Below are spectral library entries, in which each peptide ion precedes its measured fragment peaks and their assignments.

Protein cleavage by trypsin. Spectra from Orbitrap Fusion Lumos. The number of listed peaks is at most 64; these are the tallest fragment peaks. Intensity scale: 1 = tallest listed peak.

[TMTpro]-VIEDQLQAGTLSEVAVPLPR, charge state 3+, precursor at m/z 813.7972
mz:120.081 | intensity:0.10
mz:169.049 | intensity:0.04
mz:226.822 | intensity:0.99
mz:242.150 | intensity:0.07 | assignment:internal-QL
mz:244.092 | intensity:0.09 | assignment:internal-DQ
mz:255.145 | intensity:0.15 | assignment:y2-NH3
mz:272.172 | intensity:0.11 | assignment:y2
mz:312.155 | intensity:0.04
mz:313.708 | intensity:0.08
mz:319.129 | intensity:0.15
mz:323.710 | intensity:0.06
mz:373.136 | intensity:0.06 | assignment:internal-EDQ
mz:376.289 | intensity:0.06 | assignment:a1
mz:381.223 | intensity:0.09
mz:387.187 | intensity:0.07 | assignment:internal-SEVA
mz:389.736 | intensity:0.11
mz:404.282 | intensity:0.29 | assignment:b1
mz:445.252 | intensity:0.18
mz:451.321 | intensity:0.05
mz:465.283 | intensity:0.06 | assignment:y4-NH3
mz:482.308 | intensity:0.88 | assignment:y4
mz:501.793 | intensity:0.35
mz:517.367 | intensity:0.42 | assignment:b2
mz:565.823 | intensity:0.17
mz:569.290 | intensity:0.07
mz:581.376 | intensity:0.31 | assignment:y5
mz:597.851 | intensity:0.14
mz:601.342 | intensity:0.36
mz:626.410 | intensity:0.12
mz:629.856 | intensity:0.05
mz:646.410 | intensity:0.31 | assignment:b3
mz:652.412 | intensity:0.34 | assignment:y6
mz:671.369 | intensity:0.14
mz:682.386 | intensity:0.05
mz:713.913 | intensity:0.08
mz:727.925 | intensity:0.05
mz:745.492 | intensity:0.07
mz:751.483 | intensity:0.27 | assignment:y7
mz:761.435 | intensity:0.37 | assignment:b4
mz:771.428 | intensity:0.05
mz:778.458 | intensity:0.08
mz:796.446 | intensity:0.06
mz:801.389 | intensity:0.05
mz:861.504 | intensity:0.10 | assignment:a5
mz:880.525 | intensity:0.12 | assignment:y8
mz:889.494 | intensity:1.00 | assignment:b5
mz:967.557 | intensity:0.59 | assignment:y9
mz:1002.578 | intensity:0.46 | assignment:b6
mz:1038.600 | intensity:0.05
mz:1080.638 | intensity:0.21 | assignment:y10
mz:1130.633 | intensity:0.24 | assignment:b7
mz:1177.677 | intensity:0.06
mz:1181.685 | intensity:0.06 | assignment:y11
mz:1194.684 | intensity:0.05
mz:1195.701 | intensity:0.09
mz:1201.675 | intensity:0.11 | assignment:b8
mz:1220.695 | intensity:0.11 | assignment:y12-H2O
mz:1238.711 | intensity:0.30 | assignment:y12
mz:1258.698 | intensity:0.05 | assignment:b9
mz:1291.735 | intensity:0.10 | assignment:y13-H2O
mz:1309.746 | intensity:0.28 | assignment:y13
mz:1392.939 | intensity:0.04
mz:1402.766 | intensity:0.04
mz:1420.795 | intensity:0.05
Match confidence: 99%

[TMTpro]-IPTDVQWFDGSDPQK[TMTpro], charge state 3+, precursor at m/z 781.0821
mz:159.091 | intensity:0.20 | assignment:immonium W
mz:215.138 | intensity:0.04
mz:226.818 | intensity:1.00
mz:226.833 | intensity:0.13
mz:233.094 | intensity:0.07
mz:251.104 | intensity:0.05
mz:261.090 | intensity:0.10
mz:286.139 | intensity:0.05
mz:294.176 | intensity:0.05
mz:305.215 | intensity:0.11 | assignment:intact tag
mz:314.134 | intensity:0.06 | assignment:internal-PTD
mz:323.225 | intensity:0.13
mz:334.208 | intensity:0.11
mz:338.718 | intensity:0.20 | assignment:y3^2+
mz:366.714 | intensity:0.08
mz:388.285 | intensity:0.05
mz:389.724 | intensity:0.10
mz:392.181 | intensity:0.09
mz:418.298 | intensity:0.32 | assignment:b1
mz:434.249 | intensity:0.12
mz:451.319 | intensity:0.45 | assignment:y1
mz:454.249 | intensity:0.05
mz:462.257 | intensity:0.05
mz:462.759 | intensity:0.10
mz:468.278 | intensity:0.23
mz:477.014 | intensity:0.06
mz:498.274 | intensity:0.06
mz:502.745 | intensity:0.05
mz:522.812 | intensity:0.05
mz:563.351 | intensity:0.05
mz:564.404 | intensity:0.09
mz:579.376 | intensity:0.06 | assignment:y2
mz:581.360 | intensity:0.24
mz:602.300 | intensity:0.05
mz:605.394 | intensity:0.09
mz:625.825 | intensity:0.09
mz:648.355 | intensity:0.05
mz:650.383 | intensity:0.15
mz:668.388 | intensity:0.05
mz:676.429 | intensity:0.47 | assignment:y3
mz:678.445 | intensity:0.11
mz:685.339 | intensity:0.05
mz:731.428 | intensity:0.28 | assignment:b4
mz:745.287 | intensity:0.05
mz:745.360 | intensity:0.06
mz:796.447 | intensity:0.09
mz:811.385 | intensity:0.05
mz:816.386 | intensity:0.05
mz:819.082 | intensity:0.07
mz:830.493 | intensity:0.09 | assignment:b5
mz:848.441 | intensity:0.07
mz:848.545 | intensity:0.07
mz:849.547 | intensity:0.08
mz:858.498 | intensity:0.07
mz:913.113 | intensity:0.06
mz:918.452 | intensity:0.05
mz:918.788 | intensity:0.15
mz:924.511 | intensity:0.05
mz:958.555 | intensity:0.27 | assignment:b6
mz:962.442 | intensity:0.05
mz:1052.560 | intensity:0.10
mz:1297.105 | intensity:0.07
mz:1300.628 | intensity:0.05
mz:1522.812 | intensity:0.06
Match confidence: 99%

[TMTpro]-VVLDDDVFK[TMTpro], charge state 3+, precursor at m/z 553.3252
mz:120.080 | intensity:0.22 | assignment:immonium F
mz:167.055 | intensity:0.04
mz:226.811 | intensity:0.09
mz:226.827 | intensity:0.30
mz:229.118 | intensity:0.06 | assignment:internal-LD
mz:230.170 | intensity:0.06
mz:231.061 | intensity:0.12 | assignment:internal-DD
mz:239.095 | intensity:0.07
mz:240.095 | intensity:0.07
mz:241.092 | intensity:0.06
mz:299.061 | intensity:0.12
mz:299.698 | intensity:0.06 | assignment:y2^2+
mz:302.059 | intensity:0.03
mz:305.214 | intensity:0.06 | assignment:intact tag
mz:344.144 | intensity:0.07 | assignment:internal-LDD
mz:346.088 | intensity:0.13 | assignment:internal-DDD
mz:355.069 | intensity:0.16
mz:356.069 | intensity:0.25
mz:360.027 | intensity:0.03
mz:376.288 | intensity:0.05 | assignment:a1
mz:388.288 | intensity:0.05
mz:403.281 | intensity:0.02
mz:404.282 | intensity:0.47 | assignment:b1
mz:441.163 | intensity:0.02
mz:450.317 | intensity:0.03
mz:451.319 | intensity:0.80 | assignment:y1
mz:459.171 | intensity:0.05 | assignment:internal-LDDD
mz:475.356 | intensity:0.03 | assignment:a2
mz:477.181 | intensity:0.02
mz:502.349 | intensity:0.03
mz:503.350 | intensity:0.70 | assignment:b2
mz:580.374 | intensity:0.02 | assignment:y2-H2O
mz:588.433 | intensity:0.02
mz:597.384 | intensity:0.04
mz:598.388 | intensity:1.00 | assignment:y2
mz:616.434 | intensity:0.30 | assignment:b3
mz:643.688 | intensity:0.02
mz:697.455 | intensity:0.05 | assignment:y3
mz:731.460 | intensity:0.17 | assignment:b4
mz:745.615 | intensity:0.03
mz:765.183 | intensity:0.02
mz:846.490 | intensity:0.10 | assignment:b5
mz:943.505 | intensity:0.06 | assignment:b6-H2O
mz:960.513 | intensity:0.02
mz:961.515 | intensity:0.77 | assignment:b6
mz:1032.593 | intensity:0.02 | assignment:a7
mz:1060.587 | intensity:0.03 | assignment:b7
mz:1156.135 | intensity:0.03
Match confidence: 99%

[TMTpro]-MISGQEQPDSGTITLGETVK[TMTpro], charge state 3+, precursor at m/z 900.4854
mz:135.287 | intensity:0.04
mz:186.344 | intensity:0.05
mz:213.087 | intensity:0.09 | assignment:internal-PD
mz:225.907 | intensity:0.04
mz:226.810 | intensity:0.08
mz:226.826 | intensity:0.47
mz:230.169 | intensity:0.05
mz:258.109 | intensity:0.04 | assignment:internal-QE
mz:288.203 | intensity:0.08
mz:300.118 | intensity:0.15 | assignment:internal-PDS
mz:343.125 | intensity:0.04
mz:357.140 | intensity:0.08 | assignment:internal-PDSG
mz:411.227 | intensity:0.04
mz:422.165 | intensity:0.06
mz:436.255 | intensity:0.18 | assignment:b1
mz:440.176 | intensity:0.21
mz:442.229 | intensity:0.05
mz:451.320 | intensity:0.74 | assignment:y1
mz:458.189 | intensity:0.09 | assignment:internal-PDSGT
mz:475.750 | intensity:0.12
mz:525.267 | intensity:0.05
mz:539.783 | intensity:0.05
mz:549.339 | intensity:0.23 | assignment:b2
mz:550.390 | intensity:0.27 | assignment:y2
mz:574.520 | intensity:0.04
mz:619.368 | intensity:0.04
mz:636.298 | intensity:0.05
mz:636.371 | intensity:0.13 | assignment:b3
mz:651.435 | intensity:0.30 | assignment:y3
mz:654.308 | intensity:0.09
mz:672.319 | intensity:0.07
mz:693.392 | intensity:0.12 | assignment:b4
mz:745.369 | intensity:0.05
mz:780.480 | intensity:0.14 | assignment:y4
mz:793.462 | intensity:0.04
mz:807.378 | intensity:0.04
mz:821.449 | intensity:0.32 | assignment:b5
mz:825.838 | intensity:0.04
mz:837.499 | intensity:0.56 | assignment:y5
mz:857.432 | intensity:0.04
mz:866.423 | intensity:0.04
mz:923.475 | intensity:0.04
mz:950.484 | intensity:0.30 | assignment:b6
mz:950.557 | intensity:0.05
mz:950.596 | intensity:0.08 | assignment:y6
mz:967.526 | intensity:0.06
mz:968.517 | intensity:0.05
mz:1050.558 | intensity:0.16 | assignment:a7
mz:1051.637 | intensity:0.22 | assignment:y7
mz:1077.550 | intensity:0.05
mz:1078.549 | intensity:1.00 | assignment:b7
mz:1164.720 | intensity:0.06 | assignment:y8
mz:1218.444 | intensity:0.04
mz:1290.640 | intensity:0.09 | assignment:b9
mz:1291.873 | intensity:0.04
mz:1377.653 | intensity:0.04 | assignment:b10
mz:2346.793 | intensity:0.05
mz:2750.791 | intensity:0.05
Match confidence: 99%

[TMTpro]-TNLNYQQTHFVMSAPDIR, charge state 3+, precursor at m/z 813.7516
mz:110.071 | intensity:0.17 | assignment:immonium H
mz:136.075 | intensity:0.09 | assignment:immonium Y
mz:175.118 | intensity:0.10 | assignment:y1
mz:213.087 | intensity:0.04 | assignment:internal-PD
mz:226.822 | intensity:0.17
mz:230.170 | intensity:0.03
mz:239.113 | intensity:0.05 | assignment:internal-TH
mz:257.140 | intensity:0.03 | assignment:internal-HF-CO
mz:271.176 | intensity:0.05 | assignment:y2-NH3
mz:285.134 | intensity:0.04 | assignment:internal-HF
mz:288.202 | intensity:1.00 | assignment:y2
mz:292.128 | intensity:0.04 | assignment:internal-YQ
mz:305.215 | intensity:0.03 | assignment:intact tag
mz:317.198 | intensity:0.02
mz:386.180 | intensity:0.04 | assignment:internal-THF
mz:406.261 | intensity:0.04 | assignment:b1
mz:451.320 | intensity:0.03
mz:455.752 | intensity:0.08
mz:483.255 | intensity:0.07 | assignment:y4-NH3
mz:500.282 | intensity:0.09 | assignment:y4
mz:520.306 | intensity:0.16 | assignment:b2
mz:571.319 | intensity:0.05 | assignment:y5
mz:586.795 | intensity:0.04 | assignment:y10^2+
mz:633.389 | intensity:0.17 | assignment:b3
mz:634.836 | intensity:0.03
mz:658.350 | intensity:0.13 | assignment:y6
mz:680.356 | intensity:0.03
mz:680.850 | intensity:0.04
mz:688.865 | intensity:0.11
mz:693.857 | intensity:0.07 | assignment:b9-H2O^2+
mz:694.355 | intensity:0.09 | assignment:b9-NH3^2+
mz:702.862 | intensity:0.16 | assignment:b9^2+
mz:747.431 | intensity:0.36 | assignment:b4
mz:762.401 | intensity:0.07
mz:762.896 | intensity:0.07
mz:776.396 | intensity:0.13 | assignment:b10^2+
mz:789.391 | intensity:0.24 | assignment:y7
mz:808.079 | intensity:0.04 | assignment:p-NH3^3+
mz:825.930 | intensity:0.09 | assignment:b11^2+
mz:826.431 | intensity:0.11 | assignment:b11^2+ iso1
mz:882.504 | intensity:0.04 | assignment:a5
mz:888.459 | intensity:0.32 | assignment:y8
mz:891.951 | intensity:0.04
mz:910.494 | intensity:0.18 | assignment:b5
mz:925.961 | intensity:0.05 | assignment:b13-H2O^2+
mz:961.472 | intensity:0.04 | assignment:b14-H2O^2+
mz:1005.551 | intensity:0.03
mz:1010.565 | intensity:0.02
mz:1035.527 | intensity:0.35 | assignment:y9
mz:1038.552 | intensity:0.14 | assignment:b6
mz:1076.524 | intensity:0.03 | assignment:b16^2+
mz:1134.055 | intensity:0.03
mz:1141.059 | intensity:0.03
mz:1143.066 | intensity:0.05
mz:1166.607 | intensity:0.08 | assignment:b7
mz:1172.585 | intensity:0.17 | assignment:y10
mz:1223.656 | intensity:0.03
mz:1249.640 | intensity:0.03 | assignment:b8-H2O
mz:1250.643 | intensity:0.04 | assignment:b8-H2O iso1
mz:1267.659 | intensity:0.12 | assignment:b8
mz:1273.633 | intensity:0.09 | assignment:y11
mz:1401.699 | intensity:0.06 | assignment:y12
mz:1529.754 | intensity:0.03 | assignment:y13
mz:1530.753 | intensity:0.03 | assignment:y13 iso1
Match confidence: 99%